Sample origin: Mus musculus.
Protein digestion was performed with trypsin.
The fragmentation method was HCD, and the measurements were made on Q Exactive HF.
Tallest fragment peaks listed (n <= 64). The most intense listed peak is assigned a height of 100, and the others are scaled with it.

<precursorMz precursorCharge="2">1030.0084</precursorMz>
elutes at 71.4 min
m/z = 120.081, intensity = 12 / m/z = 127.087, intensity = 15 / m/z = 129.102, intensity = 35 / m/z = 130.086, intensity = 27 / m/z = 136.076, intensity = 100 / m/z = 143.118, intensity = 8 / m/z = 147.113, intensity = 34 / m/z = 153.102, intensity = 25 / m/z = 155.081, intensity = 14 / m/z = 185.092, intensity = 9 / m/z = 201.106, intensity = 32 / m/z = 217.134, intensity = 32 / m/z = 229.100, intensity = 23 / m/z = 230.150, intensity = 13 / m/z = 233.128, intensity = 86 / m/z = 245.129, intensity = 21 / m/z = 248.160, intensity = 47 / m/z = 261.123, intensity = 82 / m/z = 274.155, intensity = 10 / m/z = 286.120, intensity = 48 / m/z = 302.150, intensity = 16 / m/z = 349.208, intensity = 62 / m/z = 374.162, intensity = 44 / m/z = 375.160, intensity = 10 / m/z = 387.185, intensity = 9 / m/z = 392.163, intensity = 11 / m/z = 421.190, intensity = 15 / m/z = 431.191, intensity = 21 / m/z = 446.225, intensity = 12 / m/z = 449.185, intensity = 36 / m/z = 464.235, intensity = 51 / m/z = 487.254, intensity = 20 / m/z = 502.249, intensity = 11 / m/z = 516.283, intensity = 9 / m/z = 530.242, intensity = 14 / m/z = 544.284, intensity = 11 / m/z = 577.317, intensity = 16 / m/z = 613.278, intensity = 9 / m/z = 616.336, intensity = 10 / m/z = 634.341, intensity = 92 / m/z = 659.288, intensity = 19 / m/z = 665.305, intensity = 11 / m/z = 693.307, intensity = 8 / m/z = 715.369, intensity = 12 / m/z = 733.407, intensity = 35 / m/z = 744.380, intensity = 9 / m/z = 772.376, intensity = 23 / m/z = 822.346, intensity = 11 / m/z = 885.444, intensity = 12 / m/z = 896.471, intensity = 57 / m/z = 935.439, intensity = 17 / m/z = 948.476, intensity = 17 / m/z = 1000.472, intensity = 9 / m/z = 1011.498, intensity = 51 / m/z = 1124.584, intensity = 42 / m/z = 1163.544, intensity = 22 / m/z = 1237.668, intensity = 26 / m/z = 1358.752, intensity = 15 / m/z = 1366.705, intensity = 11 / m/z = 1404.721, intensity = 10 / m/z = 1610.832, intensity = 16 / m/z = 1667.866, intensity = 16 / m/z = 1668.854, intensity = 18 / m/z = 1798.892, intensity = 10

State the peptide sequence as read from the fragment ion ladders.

The precursor is at m/z 1030.0084, its charge is 2+, and its neutral mass is 2058.002 Da.

y series (read from the C-terminus; start 19.018, water plus a proton):
y1 147.113: +128.095 = K
y2 248.160: +101.047 = T
y3 349.208: +101.048 = T
y4 464.235: +115.027 = D
y5 577.317: +113.082 = L/I
y6 634.341: +57.024 = G
y7 733.407: +99.066 = V
y8 896.471: +163.064 = Y
y9 1011.498: +115.027 = D
y10 1124.584: +113.086 = L/I
y11 1237.668: +113.084 = L/I
y12 1366.705: +129.037 = E
y14 1610.832: +244.127 = a gap, perhaps F + P, or L/I + M
y15 1667.866: +57.034 = G
y16 1798.892: +131.026 = M
Mass difference, last y ion to MH+: 260.12 = a gap, perhaps L/I + M(+15.99), or P + Y

Series: b; read from: N-terminus; start: a proton (1.007):
b2 261.123: +260.116 = a gap, perhaps L/I + M(+15.99), or P + Y
b3 392.163: +131.040 = M
b4 449.185: +57.022 = G
b6 693.307: +244.122 = a gap, perhaps F + P, or L/I + M
b7 822.346: +129.039 = E
b8 935.439: +113.093 = L/I
b10 1163.544: +228.105 = a gap, perhaps D + L/I, or E + V, or M + P, or N + N

The steps fix <gap 260.116>MG<gap 244.122>ELLDYVGLDTTK, where a mass stands for residues that they leave open. Mass does not tell L from I, so L stands for either.

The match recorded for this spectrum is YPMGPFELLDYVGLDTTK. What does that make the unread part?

The gap of 260.116 is YP, calculated 260.116.
The gap of 244.122 is PF, calculated 244.121.
Peptide mass: 2058.002 Da (calculated).

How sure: 99%
Labelled peaks: imm(F) = 120.081; int GP-CO = 127.087; y(1)-H2O = 129.102; y(1)-NH3 = 130.086; imm(Y) = 136.076; y(1) = 147.113; int GP = 155.081; int PM-CO = 201.106; int PF-CO = 217.134; int PM = 229.100; y(2)-H2O = 230.150; a(2) = 233.128; int PF = 245.129; y(2) = 248.160; b(2) = 261.123; int PMG = 286.120; int GPF = 302.150; y(3) = 349.208; int GLDT = 387.185; b(3) = 392.163; a(4) = 421.190; int GPFE = 431.191; y(4)-H2O = 446.225; b(4) = 449.185; y(4) = 464.235; int PFEL = 487.254; int PMGPF = 530.242; y(5) = 577.317; y(6)-H2O = 616.336; y(6) = 634.341; int PMGPFE = 659.288; b(6) = 693.307; int PFELLD = 715.369; y(7) = 733.407; b(7) = 822.346; y(8) = 896.471; b(8) = 935.439; y(17)^2 = 948.476; y(9) = 1011.498; y(10) = 1124.584; b(10) = 1163.544; y(11) = 1237.668; y(12) = 1366.705; y(14) = 1610.832; y(15) = 1667.866; y(16) = 1798.892